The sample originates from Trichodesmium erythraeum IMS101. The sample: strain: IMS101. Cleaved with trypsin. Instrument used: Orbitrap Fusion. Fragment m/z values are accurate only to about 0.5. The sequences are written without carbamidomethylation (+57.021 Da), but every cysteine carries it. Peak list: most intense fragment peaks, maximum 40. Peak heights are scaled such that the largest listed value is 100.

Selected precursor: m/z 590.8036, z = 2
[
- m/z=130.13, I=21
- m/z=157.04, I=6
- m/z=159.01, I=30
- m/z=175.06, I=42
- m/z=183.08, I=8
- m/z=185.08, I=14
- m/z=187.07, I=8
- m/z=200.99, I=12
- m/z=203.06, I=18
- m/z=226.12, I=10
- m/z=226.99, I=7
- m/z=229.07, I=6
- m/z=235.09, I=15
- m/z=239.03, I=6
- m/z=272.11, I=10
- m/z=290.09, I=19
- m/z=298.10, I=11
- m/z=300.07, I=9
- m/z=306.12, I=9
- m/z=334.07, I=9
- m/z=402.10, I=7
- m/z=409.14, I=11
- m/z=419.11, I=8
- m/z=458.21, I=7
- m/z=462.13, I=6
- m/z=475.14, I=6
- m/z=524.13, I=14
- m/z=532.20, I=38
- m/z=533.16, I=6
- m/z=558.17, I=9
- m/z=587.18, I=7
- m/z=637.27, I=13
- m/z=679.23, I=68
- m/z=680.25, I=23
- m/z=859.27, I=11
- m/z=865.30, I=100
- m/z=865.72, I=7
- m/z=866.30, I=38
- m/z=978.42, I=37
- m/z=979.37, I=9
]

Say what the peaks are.
865.30 [y6], 679.23 [y5], 175.06 [y1 or a2], 532.20 [y4], 978.42 [y7], 159.01 [imm(W)], 680.25 [y5 isotope], 290.09 [y2], 203.06 [b2], 185.08 [b2-H2O], 298.10 [b3-H2O], 272.11 [y2-H2O], 979.37 [y7 isotope], 419.11 [y3], 402.10 [y3-NH3], 157.04 [y1-H2O], 533.16 [y4 isotope]

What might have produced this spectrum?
{"TTIWFIEDR": "99%"}

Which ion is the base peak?
Identity of m/z 865.30: y6 - the last 6 residues (WFIEDR), charge 1+.

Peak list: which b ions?
b2.